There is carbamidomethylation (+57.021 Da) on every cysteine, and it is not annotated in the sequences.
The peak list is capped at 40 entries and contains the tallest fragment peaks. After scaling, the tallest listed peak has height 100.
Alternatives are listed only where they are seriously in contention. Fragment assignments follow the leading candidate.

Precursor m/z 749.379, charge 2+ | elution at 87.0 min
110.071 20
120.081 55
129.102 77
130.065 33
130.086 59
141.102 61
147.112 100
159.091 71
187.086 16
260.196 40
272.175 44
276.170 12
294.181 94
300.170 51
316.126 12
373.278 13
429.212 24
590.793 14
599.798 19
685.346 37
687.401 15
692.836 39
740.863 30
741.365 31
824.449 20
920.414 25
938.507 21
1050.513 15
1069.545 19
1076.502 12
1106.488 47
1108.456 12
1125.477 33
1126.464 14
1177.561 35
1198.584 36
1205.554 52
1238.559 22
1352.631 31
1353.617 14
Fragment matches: 110.071 -> imm(H), 129.102 -> y_1-H2O, 130.086 -> y_1-NH3, 147.112 -> y_1, 159.091 -> imm(W), 260.196 -> y_2, 272.175 -> a_2, 300.170 -> b_2, 316.126 -> internal-WE, 373.278 -> y_3, 429.212 -> b_3, 590.793 -> y_10-H2O++, 599.798 -> y_10++, 687.401 -> y_6, 692.836 -> y_11++, 740.863 -> precursor-NH3++, 741.365 -> precursor-NH3++ iso1, 938.507 -> y_8, 1069.545 -> y_9, 1108.456 -> b_9-NH3, 1125.477 -> b_9, 1198.584 -> y_10, 1238.559 -> b_10
Interpretation: IWEMNHNAEILK
Estimated probability: 0.99
Modified residues: none
Elemental formula: C67H104N18O19S
Theoretical neutral mass: 1496.7446 Da
Share of listed intensity explained: 58%
Neutral mass: 1496.743 Da
Stretches of unproven order: N5-H6, N7-E9

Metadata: Sample organism: Homo sapiens. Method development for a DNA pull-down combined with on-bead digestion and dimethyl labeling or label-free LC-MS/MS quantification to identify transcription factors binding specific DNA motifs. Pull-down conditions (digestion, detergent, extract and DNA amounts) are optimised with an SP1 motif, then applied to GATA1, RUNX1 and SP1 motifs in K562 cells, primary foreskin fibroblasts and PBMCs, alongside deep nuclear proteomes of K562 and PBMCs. Sample details: strain: K562; treatment: none (nuclear proteome); extract: nuclear extract, FASP digest; method: label-free, SAX fractionation; fraction: SAX pH 6. Fragmented using HCD.